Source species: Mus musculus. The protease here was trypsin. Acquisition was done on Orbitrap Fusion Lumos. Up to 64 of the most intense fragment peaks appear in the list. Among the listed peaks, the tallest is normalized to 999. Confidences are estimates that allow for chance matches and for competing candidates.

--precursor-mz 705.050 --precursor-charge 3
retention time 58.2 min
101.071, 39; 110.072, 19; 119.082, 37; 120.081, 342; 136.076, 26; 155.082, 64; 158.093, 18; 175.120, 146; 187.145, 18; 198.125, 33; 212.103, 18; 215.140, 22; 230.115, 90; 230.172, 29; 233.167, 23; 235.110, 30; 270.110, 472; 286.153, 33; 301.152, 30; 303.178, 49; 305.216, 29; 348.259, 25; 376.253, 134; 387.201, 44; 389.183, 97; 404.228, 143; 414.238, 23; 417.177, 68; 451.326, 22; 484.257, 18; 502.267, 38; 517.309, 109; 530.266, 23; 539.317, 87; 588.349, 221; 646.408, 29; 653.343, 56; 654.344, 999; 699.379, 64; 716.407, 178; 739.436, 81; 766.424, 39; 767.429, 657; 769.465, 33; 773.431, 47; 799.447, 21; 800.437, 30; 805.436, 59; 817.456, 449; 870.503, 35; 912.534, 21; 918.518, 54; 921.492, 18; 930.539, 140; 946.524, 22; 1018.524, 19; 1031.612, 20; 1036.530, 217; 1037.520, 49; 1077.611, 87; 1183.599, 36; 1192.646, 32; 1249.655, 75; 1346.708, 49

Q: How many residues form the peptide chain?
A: The peptide is 16 residues long.

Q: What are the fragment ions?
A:
* 175.12 = y1 +R
* 303.18 = y2 +Q
* 404.23 = y3 +T
* 517.31 = y4 +L
* 588.35 = y5 +A
* 716.41 = y6 +Q
* 817.46 = y7 +T
* 930.54 = y8 +L
* 1077.61 = y9 +F
* 1192.65 = y10 +D
* 1249.66 = y11 +G
* 1346.71 = y12 +P
* 376.25 = b1 +(+304.21)-A
* 539.32 = b2 +Y
* 654.34 = b3 +D
* 767.43 = b4 +L
* 1036.53 = b7 +PGD
* 1183.60 = b8 +F
* 158.09 = y1-17
* 286.15 = y2-17
* 387.20 = y3-17
* 799.45 = y7-18
* 912.53 = y8-18
* 1018.52 = b7-18
* 348.26 = a1
* 739.44 = a4
* 699.38 = p-17^3
* 155.08 = PG internal
* 187.15 = LT-28 internal
* 212.10 = TQ-18 internal
* 215.14 = LT internal
* 230.12 = TQ internal
* 270.11 = PGD internal
* 301.15 = TQA internal
* 414.24 = LTQA internal
* 417.18 = PGDF internal
* 530.27 = PGDFL internal
* 101.07 = immonium Q
* 120.08 = immonium F
* 136.08 = immonium Y
* 305.22 = cleaved tag

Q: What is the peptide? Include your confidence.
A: (+304.21)-AYDLPGDFLTQALTQR, probability 99%

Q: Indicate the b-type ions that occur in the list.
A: b1, b2, b3, b4, b7 and b8.